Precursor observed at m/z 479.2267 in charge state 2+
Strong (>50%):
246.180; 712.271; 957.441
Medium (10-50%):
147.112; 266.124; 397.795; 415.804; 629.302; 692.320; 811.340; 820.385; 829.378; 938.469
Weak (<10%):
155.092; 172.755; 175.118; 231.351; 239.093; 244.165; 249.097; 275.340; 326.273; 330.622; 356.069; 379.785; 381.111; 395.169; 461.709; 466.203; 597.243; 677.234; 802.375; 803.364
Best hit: HQEAMDVK
ID confidence: 0.99
Other candidates: none
Mods: none; Theoretical neutral mass: 956.4386 Da; Precursor mass error: +0.3 ppm; Cleavages seen: 7 of 7; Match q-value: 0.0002; Protein match: Enhancer of polycomb homolog 1 (EPC1, Q9H2F5)
Annotated peaks: 147.11 = y1 | 246.18 = y2 | 249.10 = b2-NH3 | 266.12 = b2 | 395.17 = b3 | 466.20 = b4 | 597.24 = b5 | 692.32 = y6 | 712.27 = b6 | 802.38 = y7-H2O | 803.36 = y7-NH3 | 811.34 = b7 | 820.39 = y7 | 957.44 = precursor

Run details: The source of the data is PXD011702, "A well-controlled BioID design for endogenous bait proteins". The sample under study is from Homo sapiens. Recorded for this sample: strain: HCT116; material: cells; treatment: doxorubicin and biotin; dose: doxorubicin 1 µM; biotin 50 µM; time: 24 h; medium: McCoy's 5A with dialyzed FBS; extract: streptavidin enrichment of biotinylated proteins. Protein digestion was performed with trypsin. For these measurements the instrument was Q Exactive. Fragment peaks have been charge-reduced to 1+ wherever their charge could be determined.